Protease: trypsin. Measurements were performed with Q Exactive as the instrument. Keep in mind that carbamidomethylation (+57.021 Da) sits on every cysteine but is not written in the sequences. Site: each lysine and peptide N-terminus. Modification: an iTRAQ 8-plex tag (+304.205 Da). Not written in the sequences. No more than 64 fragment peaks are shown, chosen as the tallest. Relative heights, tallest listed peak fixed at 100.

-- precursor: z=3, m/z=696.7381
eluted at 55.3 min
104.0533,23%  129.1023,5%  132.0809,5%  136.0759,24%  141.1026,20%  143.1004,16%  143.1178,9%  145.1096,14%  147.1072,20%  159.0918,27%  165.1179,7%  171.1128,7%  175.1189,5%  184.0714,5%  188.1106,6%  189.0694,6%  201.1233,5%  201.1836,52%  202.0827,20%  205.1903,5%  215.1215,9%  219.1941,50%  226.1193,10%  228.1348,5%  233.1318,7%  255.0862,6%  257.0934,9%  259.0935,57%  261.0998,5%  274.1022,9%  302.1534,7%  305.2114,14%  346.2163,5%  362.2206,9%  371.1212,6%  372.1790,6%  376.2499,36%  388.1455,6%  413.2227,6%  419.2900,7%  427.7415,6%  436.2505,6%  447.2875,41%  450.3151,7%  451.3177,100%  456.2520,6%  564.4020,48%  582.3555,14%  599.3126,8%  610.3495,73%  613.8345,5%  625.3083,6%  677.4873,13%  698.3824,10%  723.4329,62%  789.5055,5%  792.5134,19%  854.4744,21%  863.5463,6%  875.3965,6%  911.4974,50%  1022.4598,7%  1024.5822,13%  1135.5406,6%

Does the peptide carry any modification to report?
No, there is none to report.

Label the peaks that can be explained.
mz,ion
104.0533,imm M
136.0759,imm Y
143.1178,int. GL-28
171.1128,int. GL
184.0714,int. NS-18
189.0694,int. MG
202.0827,int. NS
228.1348,int. LN
274.1022,int. SAD
302.1534,int. LMG
305.2114,tag ion
376.2499,b1
388.1455,int. NSAD
419.2900,a2
447.2875,b2
451.3177,y1
564.4020,y2
582.3555,a3
610.3495,b3
677.4873,y3
723.4329,b4
792.5134,y4
854.4744,b5
863.5463,y5
911.4974,b6
1024.5822,b7

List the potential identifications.
AAYLMGLNSADLLK (confidence 99%)